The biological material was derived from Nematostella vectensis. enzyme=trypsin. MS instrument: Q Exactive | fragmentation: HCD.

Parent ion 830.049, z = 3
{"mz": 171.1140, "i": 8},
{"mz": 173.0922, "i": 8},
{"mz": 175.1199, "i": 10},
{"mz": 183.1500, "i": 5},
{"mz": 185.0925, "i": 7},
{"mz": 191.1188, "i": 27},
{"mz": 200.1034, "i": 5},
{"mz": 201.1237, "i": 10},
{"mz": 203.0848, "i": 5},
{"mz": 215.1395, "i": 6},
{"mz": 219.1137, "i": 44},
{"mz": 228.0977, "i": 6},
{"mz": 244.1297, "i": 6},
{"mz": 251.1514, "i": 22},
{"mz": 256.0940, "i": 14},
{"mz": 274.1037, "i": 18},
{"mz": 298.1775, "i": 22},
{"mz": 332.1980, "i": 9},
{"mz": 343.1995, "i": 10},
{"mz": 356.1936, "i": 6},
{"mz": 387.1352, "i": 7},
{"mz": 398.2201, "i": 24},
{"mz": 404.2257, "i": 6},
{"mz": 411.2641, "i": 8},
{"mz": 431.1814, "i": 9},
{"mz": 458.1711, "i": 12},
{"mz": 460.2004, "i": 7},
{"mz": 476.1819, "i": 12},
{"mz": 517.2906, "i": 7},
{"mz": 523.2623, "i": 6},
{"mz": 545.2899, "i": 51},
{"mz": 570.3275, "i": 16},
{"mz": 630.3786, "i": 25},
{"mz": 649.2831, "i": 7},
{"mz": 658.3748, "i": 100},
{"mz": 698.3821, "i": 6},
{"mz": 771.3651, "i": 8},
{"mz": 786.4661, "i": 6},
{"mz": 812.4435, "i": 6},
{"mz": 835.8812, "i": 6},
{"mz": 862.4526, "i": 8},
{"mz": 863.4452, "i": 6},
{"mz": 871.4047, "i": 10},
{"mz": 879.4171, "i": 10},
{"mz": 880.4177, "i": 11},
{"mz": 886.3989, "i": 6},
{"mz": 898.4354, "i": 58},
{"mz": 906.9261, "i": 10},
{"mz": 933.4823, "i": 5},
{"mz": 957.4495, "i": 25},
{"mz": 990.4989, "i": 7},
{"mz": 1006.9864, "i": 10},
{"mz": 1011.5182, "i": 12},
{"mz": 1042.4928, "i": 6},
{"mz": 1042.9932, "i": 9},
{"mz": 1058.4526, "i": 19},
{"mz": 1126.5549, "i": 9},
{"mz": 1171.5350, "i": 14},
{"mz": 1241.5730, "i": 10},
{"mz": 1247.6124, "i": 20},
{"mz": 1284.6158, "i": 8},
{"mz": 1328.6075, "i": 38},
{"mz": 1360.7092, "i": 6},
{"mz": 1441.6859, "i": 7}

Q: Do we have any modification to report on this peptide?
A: No reportable modification.

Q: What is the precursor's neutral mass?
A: Applying (m/z − 1.00728) × 3 yields 2487.125 Da.

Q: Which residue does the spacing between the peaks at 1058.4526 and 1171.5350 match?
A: The residue matching the gap of 113.0824 is leucine or isoleucine (L/I), residue mass 113.0841.

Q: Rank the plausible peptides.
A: DGTMAVTAAEGAEILGDHDTEAGTR
How sure: 99%

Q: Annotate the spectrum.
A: 175.1199 y1, 244.1297 internal TAA, 256.0940 b3-18, 274.1037 b3, 343.1995 internal AVTA, 387.1352 b4-18, 404.2257 y4, 458.1711 b5-18, 476.1819 b5, 771.3651 y15^2, 835.8812 y16^2, 871.4047 y17^2, 886.3989 y8, 906.9261 y18^2, 957.4495 y19^2, 1006.9864 y20^2, 1042.4928 y21^2, 1042.9932 y21^2 isotope, 1058.4526 y10, 1171.5350 y11, 1284.6158 y12

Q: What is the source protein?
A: Uncharacterized protein (NEMVEDRAFT_v1g242530, A7S372), residues 118 to 142.

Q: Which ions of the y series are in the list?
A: y1, y4, y8, y10, y11, y12, y15, y16, y17, y18, y19, y20 and y21.